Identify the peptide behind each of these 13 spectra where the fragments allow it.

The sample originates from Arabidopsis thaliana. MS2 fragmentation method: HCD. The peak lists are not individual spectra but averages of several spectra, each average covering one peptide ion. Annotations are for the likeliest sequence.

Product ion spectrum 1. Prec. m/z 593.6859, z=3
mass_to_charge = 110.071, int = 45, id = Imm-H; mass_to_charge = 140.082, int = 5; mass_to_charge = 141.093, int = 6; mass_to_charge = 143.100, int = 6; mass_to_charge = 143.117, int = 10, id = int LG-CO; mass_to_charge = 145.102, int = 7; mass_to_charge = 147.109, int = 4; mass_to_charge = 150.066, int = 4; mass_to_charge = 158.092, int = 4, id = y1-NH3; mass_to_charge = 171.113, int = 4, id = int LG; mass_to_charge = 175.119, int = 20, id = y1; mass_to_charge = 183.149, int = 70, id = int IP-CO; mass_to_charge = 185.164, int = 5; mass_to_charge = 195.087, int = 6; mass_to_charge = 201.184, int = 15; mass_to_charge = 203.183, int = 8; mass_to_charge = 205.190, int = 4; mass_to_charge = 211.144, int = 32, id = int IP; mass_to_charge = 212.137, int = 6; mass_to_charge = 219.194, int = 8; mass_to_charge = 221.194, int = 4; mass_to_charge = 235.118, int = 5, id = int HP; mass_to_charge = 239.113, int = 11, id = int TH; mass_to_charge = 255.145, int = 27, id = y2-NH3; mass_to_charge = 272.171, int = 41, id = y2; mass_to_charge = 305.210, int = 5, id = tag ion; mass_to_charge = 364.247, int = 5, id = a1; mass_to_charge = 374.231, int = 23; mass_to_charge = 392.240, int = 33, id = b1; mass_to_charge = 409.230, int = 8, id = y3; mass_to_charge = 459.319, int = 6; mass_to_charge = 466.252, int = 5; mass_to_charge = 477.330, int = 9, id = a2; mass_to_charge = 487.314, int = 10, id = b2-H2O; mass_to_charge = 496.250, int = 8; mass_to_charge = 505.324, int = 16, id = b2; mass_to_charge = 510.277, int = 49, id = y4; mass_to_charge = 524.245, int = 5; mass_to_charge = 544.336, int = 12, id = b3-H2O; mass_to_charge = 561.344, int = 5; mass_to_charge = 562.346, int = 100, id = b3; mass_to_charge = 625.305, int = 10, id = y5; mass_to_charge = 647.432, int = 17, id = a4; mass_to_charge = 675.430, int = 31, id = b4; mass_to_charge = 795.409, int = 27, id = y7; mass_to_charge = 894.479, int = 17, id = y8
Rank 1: (+304.21)-SLGIPLVGLDTHPR [very strong]

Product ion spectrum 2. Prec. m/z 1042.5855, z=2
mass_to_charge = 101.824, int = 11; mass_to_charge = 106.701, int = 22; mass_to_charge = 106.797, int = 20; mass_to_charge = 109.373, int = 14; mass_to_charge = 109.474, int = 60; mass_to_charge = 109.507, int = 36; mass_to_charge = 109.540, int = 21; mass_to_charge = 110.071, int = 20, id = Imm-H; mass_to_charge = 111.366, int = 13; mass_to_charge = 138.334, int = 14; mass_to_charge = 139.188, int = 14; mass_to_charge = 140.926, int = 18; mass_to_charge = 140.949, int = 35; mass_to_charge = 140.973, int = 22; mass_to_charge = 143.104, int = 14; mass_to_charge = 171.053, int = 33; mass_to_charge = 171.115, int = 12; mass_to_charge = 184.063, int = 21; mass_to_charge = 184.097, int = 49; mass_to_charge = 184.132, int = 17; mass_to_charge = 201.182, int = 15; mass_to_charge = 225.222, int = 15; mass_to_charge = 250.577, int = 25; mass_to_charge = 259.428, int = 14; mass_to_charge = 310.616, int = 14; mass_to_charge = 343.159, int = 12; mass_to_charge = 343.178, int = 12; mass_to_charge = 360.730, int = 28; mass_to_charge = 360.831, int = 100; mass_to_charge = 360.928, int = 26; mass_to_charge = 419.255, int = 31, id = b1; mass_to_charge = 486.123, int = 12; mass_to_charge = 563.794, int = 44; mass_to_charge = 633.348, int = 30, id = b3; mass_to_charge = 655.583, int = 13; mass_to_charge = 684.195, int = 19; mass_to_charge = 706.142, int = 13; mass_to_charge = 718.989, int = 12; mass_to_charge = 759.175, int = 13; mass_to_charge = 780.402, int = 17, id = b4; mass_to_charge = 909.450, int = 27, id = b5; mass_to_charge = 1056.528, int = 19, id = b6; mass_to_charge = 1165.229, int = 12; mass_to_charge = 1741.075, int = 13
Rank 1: (+304.21)-NVDFEFVHVELK(+304.21) [strong]

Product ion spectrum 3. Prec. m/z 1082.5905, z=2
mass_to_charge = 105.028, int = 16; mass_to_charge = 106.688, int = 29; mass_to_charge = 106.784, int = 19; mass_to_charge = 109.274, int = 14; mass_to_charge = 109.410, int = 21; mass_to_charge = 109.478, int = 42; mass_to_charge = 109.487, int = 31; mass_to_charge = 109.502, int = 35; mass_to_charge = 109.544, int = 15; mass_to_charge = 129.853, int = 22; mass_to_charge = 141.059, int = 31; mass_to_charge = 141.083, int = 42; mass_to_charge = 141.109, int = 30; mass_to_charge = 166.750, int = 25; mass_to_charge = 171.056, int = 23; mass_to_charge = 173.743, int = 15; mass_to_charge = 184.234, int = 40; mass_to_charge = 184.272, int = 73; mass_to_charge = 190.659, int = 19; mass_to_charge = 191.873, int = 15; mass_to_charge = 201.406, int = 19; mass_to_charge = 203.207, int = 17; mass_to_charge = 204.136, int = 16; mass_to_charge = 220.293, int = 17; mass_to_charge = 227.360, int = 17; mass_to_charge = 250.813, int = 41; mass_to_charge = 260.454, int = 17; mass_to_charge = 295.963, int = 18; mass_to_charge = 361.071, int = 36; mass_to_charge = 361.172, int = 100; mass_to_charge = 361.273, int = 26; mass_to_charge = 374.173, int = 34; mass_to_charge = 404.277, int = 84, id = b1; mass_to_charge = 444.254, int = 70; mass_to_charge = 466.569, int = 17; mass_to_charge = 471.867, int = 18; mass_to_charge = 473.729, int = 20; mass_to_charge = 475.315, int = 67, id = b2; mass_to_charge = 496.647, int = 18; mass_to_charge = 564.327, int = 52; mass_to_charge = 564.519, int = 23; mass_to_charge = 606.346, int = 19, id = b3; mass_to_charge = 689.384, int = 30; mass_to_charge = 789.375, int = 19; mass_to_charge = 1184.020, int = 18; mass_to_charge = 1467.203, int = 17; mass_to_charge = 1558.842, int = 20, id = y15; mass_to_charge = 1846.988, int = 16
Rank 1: (+304.21)-VAMPAPFEISSGQVTIGR [weak]

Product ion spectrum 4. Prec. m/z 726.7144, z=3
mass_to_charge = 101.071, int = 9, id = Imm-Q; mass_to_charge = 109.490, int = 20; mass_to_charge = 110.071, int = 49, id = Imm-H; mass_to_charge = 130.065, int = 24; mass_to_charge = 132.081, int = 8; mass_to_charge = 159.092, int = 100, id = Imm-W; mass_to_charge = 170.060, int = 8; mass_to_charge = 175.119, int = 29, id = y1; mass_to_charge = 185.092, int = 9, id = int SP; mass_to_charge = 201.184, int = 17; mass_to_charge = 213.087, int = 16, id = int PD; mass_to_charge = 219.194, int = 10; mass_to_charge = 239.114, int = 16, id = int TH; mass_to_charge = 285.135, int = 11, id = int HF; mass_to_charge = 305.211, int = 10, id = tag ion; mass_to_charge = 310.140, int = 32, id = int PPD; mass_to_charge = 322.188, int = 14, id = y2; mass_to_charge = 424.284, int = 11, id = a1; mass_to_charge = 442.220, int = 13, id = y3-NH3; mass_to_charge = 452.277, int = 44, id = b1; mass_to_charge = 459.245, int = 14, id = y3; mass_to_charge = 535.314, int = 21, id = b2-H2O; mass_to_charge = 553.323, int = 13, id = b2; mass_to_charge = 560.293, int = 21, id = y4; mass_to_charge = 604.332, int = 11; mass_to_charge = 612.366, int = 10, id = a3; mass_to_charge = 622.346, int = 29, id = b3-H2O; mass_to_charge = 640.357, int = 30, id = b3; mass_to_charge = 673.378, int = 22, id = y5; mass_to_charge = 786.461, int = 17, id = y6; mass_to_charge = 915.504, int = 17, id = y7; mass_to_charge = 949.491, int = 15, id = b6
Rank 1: (+304.21)-FTSPPDWQEILTHFR [very strong]

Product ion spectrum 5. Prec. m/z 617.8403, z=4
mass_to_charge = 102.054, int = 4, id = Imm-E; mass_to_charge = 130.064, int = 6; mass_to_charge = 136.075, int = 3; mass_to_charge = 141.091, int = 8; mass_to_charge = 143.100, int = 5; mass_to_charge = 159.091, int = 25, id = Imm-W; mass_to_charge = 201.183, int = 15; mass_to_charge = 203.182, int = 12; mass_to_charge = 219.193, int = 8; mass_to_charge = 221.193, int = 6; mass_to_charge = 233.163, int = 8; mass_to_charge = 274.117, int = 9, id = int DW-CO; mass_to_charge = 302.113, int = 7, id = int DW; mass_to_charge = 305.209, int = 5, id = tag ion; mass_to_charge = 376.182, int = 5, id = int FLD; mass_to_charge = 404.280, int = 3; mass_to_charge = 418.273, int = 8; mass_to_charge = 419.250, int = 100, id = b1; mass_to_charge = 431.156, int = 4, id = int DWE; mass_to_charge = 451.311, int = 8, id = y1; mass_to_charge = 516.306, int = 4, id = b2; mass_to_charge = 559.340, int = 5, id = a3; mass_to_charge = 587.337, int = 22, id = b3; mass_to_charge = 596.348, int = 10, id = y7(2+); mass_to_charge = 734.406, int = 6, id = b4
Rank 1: (+304.21)-NPAFLDWEVNEELRK(+304.21) [strong]

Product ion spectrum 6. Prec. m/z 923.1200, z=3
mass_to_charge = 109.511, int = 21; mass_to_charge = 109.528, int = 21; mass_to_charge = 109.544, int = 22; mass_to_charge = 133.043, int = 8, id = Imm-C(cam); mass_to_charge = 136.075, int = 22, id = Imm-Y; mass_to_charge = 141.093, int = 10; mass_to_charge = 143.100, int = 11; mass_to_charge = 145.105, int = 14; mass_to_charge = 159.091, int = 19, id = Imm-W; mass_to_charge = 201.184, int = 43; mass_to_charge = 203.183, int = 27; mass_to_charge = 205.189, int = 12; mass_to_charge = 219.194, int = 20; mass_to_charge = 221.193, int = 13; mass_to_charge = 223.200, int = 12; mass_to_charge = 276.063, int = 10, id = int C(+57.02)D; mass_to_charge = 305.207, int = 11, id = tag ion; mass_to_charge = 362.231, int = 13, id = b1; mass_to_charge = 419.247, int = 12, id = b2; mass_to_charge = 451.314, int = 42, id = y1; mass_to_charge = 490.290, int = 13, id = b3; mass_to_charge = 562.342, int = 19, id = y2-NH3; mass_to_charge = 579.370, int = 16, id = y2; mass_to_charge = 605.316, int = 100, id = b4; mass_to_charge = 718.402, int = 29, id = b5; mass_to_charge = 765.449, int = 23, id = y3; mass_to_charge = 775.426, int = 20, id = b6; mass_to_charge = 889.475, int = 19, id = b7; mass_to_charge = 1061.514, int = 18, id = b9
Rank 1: (+304.21)-GGADLGNGDTTC(+57.02)DSYTLWQK(+304.21) [very strong]

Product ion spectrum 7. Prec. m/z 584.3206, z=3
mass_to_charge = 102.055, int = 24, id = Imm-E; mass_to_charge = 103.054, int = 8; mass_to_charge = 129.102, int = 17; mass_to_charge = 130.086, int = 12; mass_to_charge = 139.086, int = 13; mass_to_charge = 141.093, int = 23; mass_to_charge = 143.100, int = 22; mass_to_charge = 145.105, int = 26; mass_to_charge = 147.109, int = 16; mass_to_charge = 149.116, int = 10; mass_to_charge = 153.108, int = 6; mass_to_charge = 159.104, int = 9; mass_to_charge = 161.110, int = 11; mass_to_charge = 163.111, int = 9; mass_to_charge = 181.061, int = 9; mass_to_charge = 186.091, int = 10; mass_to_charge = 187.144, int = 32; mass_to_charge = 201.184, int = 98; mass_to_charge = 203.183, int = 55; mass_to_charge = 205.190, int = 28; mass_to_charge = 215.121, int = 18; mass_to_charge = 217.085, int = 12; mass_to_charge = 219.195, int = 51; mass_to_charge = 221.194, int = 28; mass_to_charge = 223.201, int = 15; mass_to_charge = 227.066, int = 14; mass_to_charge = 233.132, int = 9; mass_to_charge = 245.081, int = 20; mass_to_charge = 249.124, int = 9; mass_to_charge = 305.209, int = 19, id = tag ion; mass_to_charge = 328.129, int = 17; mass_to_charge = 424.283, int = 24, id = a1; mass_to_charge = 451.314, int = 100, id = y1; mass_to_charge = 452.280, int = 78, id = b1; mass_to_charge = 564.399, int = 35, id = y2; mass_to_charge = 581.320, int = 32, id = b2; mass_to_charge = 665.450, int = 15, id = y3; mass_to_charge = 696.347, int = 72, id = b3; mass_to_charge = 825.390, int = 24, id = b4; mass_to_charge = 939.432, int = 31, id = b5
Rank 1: (+304.21)-FEDENFTLK(+304.21) [very strong]

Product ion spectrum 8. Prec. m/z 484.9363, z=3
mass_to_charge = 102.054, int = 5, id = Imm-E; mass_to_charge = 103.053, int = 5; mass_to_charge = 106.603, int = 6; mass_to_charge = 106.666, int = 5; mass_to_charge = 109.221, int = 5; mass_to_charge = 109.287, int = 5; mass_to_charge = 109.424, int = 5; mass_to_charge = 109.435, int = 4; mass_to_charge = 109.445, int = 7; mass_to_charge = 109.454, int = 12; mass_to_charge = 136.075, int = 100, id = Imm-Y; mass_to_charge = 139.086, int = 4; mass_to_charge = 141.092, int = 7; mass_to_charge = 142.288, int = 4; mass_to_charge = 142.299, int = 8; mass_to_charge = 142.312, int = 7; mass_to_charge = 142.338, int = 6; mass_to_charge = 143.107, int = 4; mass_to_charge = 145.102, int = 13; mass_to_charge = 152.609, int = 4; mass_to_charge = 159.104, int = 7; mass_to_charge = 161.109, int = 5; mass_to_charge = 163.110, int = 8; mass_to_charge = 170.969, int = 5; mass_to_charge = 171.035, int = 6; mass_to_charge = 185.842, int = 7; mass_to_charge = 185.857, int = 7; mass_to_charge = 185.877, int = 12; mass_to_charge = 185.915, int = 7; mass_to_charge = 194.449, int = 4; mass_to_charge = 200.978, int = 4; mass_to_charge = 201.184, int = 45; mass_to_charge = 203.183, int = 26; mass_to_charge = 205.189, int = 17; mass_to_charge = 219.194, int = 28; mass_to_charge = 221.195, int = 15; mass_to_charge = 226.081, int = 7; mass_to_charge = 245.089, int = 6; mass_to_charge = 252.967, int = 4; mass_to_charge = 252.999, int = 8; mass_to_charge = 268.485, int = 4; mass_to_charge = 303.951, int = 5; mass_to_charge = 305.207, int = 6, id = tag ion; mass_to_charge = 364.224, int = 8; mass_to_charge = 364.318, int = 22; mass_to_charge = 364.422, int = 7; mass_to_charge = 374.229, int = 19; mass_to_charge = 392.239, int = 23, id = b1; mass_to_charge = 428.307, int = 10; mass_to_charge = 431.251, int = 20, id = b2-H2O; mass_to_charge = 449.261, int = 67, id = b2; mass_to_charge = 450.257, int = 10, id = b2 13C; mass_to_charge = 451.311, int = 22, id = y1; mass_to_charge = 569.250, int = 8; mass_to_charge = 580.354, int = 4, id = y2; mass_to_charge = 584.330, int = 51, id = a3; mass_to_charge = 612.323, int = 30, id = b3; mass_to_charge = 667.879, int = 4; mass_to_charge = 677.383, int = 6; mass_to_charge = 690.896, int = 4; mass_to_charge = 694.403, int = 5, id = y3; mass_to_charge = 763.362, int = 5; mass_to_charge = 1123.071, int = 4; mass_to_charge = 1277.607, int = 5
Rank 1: (+304.21)-SGYFNEK(+304.21) [very strong]

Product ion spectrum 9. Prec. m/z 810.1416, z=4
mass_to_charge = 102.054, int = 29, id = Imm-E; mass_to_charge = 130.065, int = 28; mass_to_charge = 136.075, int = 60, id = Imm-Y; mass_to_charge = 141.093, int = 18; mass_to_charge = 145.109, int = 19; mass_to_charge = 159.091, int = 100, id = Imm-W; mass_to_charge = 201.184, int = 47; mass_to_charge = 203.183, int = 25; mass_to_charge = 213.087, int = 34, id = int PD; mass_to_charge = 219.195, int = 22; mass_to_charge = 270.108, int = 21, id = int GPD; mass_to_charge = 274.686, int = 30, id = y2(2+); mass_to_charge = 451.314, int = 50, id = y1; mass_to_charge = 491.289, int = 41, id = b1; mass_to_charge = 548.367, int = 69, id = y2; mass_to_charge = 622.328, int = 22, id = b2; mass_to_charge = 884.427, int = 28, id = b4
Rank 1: (+304.21)-WMFDEEEANGPDIWNTTWYPK(+304.21) [strong]

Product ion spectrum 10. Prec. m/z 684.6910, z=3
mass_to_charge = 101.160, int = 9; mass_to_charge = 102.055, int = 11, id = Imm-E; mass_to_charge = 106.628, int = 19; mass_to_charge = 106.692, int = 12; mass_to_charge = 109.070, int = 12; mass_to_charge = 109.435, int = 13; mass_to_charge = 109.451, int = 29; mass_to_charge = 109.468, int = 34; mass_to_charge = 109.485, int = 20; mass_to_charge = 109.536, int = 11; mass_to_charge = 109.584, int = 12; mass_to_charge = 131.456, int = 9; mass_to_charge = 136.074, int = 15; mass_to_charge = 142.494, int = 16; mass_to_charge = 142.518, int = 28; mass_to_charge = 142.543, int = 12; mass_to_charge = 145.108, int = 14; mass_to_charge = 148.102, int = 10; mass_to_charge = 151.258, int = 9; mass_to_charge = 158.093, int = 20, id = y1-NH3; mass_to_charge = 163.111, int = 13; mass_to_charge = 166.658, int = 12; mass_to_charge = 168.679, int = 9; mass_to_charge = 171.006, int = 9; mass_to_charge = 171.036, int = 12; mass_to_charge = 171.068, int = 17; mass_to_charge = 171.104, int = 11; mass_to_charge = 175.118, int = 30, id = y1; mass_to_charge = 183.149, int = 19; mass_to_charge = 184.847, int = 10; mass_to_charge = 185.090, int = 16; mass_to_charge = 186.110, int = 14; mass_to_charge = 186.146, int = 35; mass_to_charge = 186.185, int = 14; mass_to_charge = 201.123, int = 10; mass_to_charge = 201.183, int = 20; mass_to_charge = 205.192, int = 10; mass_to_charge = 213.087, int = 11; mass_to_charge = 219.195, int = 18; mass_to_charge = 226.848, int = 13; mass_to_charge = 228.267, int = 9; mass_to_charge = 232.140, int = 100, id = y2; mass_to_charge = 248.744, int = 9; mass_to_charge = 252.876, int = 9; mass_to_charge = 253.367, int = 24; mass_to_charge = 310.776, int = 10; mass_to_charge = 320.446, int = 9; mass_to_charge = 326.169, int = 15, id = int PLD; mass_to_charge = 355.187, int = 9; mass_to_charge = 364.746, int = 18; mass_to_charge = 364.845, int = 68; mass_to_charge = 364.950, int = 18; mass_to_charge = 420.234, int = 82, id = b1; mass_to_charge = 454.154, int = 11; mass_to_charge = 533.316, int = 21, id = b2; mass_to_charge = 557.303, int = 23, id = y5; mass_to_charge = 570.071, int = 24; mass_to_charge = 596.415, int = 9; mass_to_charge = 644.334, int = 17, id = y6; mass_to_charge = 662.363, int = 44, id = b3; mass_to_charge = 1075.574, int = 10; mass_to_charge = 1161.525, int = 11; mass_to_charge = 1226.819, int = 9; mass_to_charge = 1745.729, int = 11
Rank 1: (+304.21)-DLEM(+15.99)SNLTALSPLDGR [strong]

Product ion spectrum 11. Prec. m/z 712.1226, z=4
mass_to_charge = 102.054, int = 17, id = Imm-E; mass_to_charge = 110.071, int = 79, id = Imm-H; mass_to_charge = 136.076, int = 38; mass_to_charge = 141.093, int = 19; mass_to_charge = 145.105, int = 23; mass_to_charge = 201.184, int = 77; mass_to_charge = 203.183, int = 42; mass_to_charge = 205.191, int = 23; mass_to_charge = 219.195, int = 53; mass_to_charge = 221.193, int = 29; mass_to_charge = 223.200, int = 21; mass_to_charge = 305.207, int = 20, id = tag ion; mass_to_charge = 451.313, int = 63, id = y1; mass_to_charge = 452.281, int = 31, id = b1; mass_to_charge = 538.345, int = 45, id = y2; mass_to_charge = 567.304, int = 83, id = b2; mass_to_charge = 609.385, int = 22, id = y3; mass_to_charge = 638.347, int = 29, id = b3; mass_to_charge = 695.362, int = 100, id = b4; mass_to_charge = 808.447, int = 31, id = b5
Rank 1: (+304.21)-FDAGLTESQMIQHM(+15.99)VDLASK(+304.21) [weak] or (+304.21)-FDAGLTESQM(+15.99)IQHMVDLASK(+304.21) [very weak]
Too few site-determining ions to place the modification firmly.

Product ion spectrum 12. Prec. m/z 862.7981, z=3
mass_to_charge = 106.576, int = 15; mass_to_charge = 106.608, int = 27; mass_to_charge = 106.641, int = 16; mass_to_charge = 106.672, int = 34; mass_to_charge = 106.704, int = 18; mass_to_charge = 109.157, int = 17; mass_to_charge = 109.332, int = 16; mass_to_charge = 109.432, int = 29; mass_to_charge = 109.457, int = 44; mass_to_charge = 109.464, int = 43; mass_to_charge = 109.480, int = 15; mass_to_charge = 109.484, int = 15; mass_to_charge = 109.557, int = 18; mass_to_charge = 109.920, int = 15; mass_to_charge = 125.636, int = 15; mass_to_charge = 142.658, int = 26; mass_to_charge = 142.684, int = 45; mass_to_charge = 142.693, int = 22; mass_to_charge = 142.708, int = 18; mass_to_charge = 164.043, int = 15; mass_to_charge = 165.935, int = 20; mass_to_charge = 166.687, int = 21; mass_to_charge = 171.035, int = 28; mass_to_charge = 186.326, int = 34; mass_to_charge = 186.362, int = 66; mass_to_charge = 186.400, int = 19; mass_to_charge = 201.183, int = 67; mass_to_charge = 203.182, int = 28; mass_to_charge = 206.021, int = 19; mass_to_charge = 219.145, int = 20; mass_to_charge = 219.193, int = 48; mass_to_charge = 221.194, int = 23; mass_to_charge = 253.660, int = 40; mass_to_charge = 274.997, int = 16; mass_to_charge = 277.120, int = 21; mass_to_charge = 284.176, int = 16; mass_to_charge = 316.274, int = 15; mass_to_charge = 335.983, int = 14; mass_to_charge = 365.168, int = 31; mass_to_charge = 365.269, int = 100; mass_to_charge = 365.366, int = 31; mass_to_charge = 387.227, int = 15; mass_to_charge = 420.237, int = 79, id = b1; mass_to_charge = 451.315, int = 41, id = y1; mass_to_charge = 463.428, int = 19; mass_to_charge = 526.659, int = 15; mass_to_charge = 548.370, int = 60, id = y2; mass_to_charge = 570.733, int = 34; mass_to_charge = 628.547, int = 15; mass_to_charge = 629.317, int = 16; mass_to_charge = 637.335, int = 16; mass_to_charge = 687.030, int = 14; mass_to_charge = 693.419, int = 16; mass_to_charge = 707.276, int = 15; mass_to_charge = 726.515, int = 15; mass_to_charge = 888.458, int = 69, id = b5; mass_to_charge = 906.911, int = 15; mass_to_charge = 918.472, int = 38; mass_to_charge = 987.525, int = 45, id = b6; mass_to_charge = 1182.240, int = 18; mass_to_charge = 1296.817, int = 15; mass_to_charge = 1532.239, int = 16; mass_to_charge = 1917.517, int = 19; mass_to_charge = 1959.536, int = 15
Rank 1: (+304.21)-DIPEEVVFEDLDSVFPK(+304.21) [strong]

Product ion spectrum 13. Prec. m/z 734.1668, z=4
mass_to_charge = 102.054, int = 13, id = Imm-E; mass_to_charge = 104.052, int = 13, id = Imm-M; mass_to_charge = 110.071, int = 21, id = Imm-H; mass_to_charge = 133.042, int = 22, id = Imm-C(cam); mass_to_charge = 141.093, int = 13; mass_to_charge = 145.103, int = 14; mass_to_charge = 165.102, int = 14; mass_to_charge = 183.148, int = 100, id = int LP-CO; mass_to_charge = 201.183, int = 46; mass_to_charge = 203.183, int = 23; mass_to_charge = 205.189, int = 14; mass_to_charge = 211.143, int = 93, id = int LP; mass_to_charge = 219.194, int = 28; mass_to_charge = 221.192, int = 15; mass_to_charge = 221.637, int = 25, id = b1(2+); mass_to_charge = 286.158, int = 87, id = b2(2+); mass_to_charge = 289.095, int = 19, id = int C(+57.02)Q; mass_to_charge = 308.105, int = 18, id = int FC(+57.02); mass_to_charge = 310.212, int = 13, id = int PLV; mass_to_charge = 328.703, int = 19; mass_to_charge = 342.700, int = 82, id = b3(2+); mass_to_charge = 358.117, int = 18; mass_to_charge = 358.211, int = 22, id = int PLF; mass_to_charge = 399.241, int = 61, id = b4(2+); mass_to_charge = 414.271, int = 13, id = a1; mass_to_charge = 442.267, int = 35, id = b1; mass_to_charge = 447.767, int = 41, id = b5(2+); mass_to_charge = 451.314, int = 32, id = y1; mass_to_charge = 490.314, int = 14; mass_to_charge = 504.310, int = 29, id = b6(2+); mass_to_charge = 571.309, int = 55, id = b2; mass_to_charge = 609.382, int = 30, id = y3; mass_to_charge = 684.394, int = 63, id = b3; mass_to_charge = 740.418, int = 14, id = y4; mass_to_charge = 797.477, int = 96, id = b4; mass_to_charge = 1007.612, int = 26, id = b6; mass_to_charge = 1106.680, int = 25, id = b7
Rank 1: (+304.21)-HELLPLVPLFC(+57.02)QSLLEMGTK(+304.21) [very strong]